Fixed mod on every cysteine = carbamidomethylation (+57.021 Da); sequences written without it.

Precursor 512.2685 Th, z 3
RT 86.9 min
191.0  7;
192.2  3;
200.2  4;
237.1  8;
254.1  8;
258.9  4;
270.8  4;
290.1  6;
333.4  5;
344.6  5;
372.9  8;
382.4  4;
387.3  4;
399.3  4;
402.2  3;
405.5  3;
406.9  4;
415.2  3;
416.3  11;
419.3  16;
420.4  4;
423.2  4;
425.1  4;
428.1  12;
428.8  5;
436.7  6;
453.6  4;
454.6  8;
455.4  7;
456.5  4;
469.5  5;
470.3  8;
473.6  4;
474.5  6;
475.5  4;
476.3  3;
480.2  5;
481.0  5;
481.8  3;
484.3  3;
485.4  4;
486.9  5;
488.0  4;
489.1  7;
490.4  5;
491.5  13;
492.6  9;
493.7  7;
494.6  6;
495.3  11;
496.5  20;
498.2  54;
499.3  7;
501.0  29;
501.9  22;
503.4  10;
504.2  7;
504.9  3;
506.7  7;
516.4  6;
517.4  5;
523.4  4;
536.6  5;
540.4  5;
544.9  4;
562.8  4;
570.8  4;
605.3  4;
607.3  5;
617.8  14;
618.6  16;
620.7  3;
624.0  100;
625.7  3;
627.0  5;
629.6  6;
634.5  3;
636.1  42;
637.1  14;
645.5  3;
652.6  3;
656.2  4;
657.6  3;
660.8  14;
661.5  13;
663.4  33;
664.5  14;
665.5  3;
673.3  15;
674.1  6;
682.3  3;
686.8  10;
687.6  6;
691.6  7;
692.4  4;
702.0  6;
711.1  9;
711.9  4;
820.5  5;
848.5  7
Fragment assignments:
419.3	y3
516.4	y4
663.4	y5
848.5	y7
372.9	b6++
498.2	y8++ or y4-H2O
420.4	y3 iso1
664.5	y5 iso1
Putative peptide: [Carbamyl]-RKPDFGQFPRFP
Confidence in the match: more likely than not, 75%
Precursor neutral mass: 1533.784 Da

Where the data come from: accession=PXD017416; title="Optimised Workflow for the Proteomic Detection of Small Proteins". Origin (species): Bacillus subtilis subsp. subtilis str. 168. Experimental condition: strain: 168 trp+; material: cells; extract: Lys-C digest; method: LTQ Orbitrap Elite, CID. Note that fragmentation was by CID. Fragments were measured at unit resolution, so match them within 0.5 m/z.